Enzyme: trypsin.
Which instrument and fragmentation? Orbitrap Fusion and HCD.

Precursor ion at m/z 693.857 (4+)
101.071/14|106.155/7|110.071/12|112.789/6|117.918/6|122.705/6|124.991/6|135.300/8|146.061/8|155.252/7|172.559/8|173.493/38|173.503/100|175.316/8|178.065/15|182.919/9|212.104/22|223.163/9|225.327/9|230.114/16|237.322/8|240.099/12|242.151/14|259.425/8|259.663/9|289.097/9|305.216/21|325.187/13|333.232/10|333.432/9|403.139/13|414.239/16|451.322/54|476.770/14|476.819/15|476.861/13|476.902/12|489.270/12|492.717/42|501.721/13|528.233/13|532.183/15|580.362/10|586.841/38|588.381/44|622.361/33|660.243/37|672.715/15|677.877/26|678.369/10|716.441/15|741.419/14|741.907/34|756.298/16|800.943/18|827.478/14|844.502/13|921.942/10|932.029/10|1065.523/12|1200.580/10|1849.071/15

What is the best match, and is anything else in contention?
C(cam)QNEQLQTAVTQQASQIQQHK(tmtpro)
Est. probability: 99%
Not ruled out: none

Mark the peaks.
| m/z | ion |
|---|---|
| 101.071 | imm. Q |
| 110.071 | imm. H |
| 289.097 | b2 |
| 305.216 | cleaved tag |
| 403.139 | b3 |
| 414.239 | y4-NH3^2 |
| 451.322 | y1 |
| 532.183 | b4 |
| 586.841 | y7^2 |
| 588.381 | y2 |
| 622.361 | y8^2 |
| 660.243 | b5 |
| 677.877 | y9-NH3^2 |
| 716.441 | y3 |
| 741.419 | y10-H2O^2 |
| 741.907 | y10-NH3^2 |
| 756.298 | b6-NH3 |
| 800.943 | y11^2 |
| 827.478 | y4-NH3 |
| 844.502 | y4 |